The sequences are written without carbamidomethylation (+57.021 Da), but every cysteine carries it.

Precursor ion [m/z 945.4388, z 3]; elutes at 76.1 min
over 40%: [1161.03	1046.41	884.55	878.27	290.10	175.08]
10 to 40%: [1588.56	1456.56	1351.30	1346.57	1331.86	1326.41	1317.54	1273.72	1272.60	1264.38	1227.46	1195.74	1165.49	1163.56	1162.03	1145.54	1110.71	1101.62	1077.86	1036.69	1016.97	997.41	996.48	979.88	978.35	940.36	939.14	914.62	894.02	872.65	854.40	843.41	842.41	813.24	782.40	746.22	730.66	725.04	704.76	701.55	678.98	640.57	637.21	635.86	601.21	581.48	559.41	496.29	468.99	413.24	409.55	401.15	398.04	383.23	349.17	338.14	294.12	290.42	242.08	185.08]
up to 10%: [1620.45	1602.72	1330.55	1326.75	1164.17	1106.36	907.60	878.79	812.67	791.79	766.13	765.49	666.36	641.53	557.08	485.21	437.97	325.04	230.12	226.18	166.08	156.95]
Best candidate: LATDLTKVNKECCHGDLLECADDR picked at isotope +1
Est. probability: 0.95
PTMs: only the fixed ones
Monoisotopic mass: 2832.2841 Da
Bond coverage: 12 of 23
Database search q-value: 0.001
Protein: Albumin (Alb, P07724)
Residues: 258-281
Organism: Mus musculus
Order taken from the database: T3-D4, L5-K7, N9-E11, C13-H14, D16-L17, L18-D22
Assignments:
mz,ion
175.08,y(1)
290.10,y(2)
878.27,y(7)
1106.36,y(9)
1163.56,y(10)
730.66,y(12)^2
1620.45,y(13)
996.48,y(16)^2
1046.41,y(17)^2
907.60,y(23)^3
185.08,b(2)
401.15,b(4)
842.41,b(8)
978.35,b(17)^2
1272.60,b(22)^2
1330.55,b(23)^2
383.23,y(6)^2 or b(4)-H2O
496.29,y(8)^2 or b(5)-H2O

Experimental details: The sample was obtained from Mus musculus. The peptides result from digestion with trypsin. Fragment tolerance: 0.5 m/z.